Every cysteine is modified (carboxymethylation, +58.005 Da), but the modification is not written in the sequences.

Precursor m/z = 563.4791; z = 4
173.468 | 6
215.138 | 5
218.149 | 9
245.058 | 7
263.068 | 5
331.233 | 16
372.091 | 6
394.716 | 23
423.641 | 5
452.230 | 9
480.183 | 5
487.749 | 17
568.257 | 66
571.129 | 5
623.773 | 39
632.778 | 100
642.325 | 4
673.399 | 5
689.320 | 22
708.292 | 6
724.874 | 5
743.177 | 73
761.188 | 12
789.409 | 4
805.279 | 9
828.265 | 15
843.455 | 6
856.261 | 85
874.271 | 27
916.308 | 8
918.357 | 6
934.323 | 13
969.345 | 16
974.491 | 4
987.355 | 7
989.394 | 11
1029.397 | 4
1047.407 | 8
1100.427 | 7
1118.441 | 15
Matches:
#1 ECCHGDLLECADDRADLAK (confidence 0.99)
Modifications: only the fixed ones
Molecular formula: C88H139N25O38S3
Precursor error: -0.1 ppm
Backbone bonds with an ion: 10 of 18
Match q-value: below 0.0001
Precursor neutral mass: 2249.887 Da
Order taken from the database: E1-D6, R14-D16, A18-K19
Identified fragments:
- 218.149: y2
- 331.233: y3
- 673.399: y6
- 394.716: y7++
- 452.230: y8++
- 974.491: y9
- 487.749: y9++
- 568.257: y10++
- 632.778: y11++
- 689.320: y12++
- 761.188: b6
- 874.271: b7
- 987.355: b8
- 623.773: y11-H2O++
- 571.129: b4-H2O
- 743.177: b6-H2O
- 372.091: b6-H2O++
- 856.261: b7-H2O
- 969.345: b8-H2O
- 263.068: a2

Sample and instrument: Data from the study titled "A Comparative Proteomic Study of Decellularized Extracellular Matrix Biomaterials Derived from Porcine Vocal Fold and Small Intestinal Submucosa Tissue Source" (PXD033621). Organism of origin: Sus scrofa. Proteolysis was carried out with trypsin. MS instrument: Orbitrap Fusion.